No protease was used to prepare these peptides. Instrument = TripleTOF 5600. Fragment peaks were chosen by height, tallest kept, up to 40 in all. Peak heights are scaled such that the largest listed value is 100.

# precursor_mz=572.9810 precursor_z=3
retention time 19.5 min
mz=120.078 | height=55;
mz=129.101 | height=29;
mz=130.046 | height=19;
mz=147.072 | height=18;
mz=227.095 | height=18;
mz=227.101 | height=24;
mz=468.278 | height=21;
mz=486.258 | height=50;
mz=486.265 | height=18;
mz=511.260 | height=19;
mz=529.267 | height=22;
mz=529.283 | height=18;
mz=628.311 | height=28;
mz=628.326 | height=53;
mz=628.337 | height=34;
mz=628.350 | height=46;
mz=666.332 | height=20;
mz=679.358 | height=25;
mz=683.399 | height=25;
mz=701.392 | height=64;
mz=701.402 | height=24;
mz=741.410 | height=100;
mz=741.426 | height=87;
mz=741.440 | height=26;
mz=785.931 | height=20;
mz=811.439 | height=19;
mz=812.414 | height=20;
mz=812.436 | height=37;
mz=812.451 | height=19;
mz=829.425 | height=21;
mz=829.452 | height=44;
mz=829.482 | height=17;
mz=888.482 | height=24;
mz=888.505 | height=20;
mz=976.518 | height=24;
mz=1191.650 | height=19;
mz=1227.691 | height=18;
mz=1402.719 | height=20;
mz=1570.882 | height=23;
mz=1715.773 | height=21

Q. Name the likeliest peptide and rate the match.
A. DDGKIVIFQSKPEIQ
How sure: confident, 99%
Other contenders: -

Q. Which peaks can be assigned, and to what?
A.
| m/z | ion |
|---|---|
| 147.072 | y1 |
| 486.258 | y4 |
| 701.392 | y6 |
| 829.452 | y7 |
| 976.518 | y8 |
| 529.267 | b5 |
| 628.326 | b6 |
| 741.410 | b7 |
| 888.482 | b8 |
| 1570.882 | b14 |
| 785.931 | b14++ |
| 130.046 | y1-NH3 |
| 683.399 | y6-H2O |
| 811.439 | y7-H2O |
| 812.414 | y7-NH3 |
| 511.260 | b5-H2O |
| 227.101 | PE internal |
| 468.278 | KPEI internal |
| 120.078 | F immonium |
| 812.451 | y7-H2O M+1 |

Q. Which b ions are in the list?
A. b5, b6, b7, b8 and b14.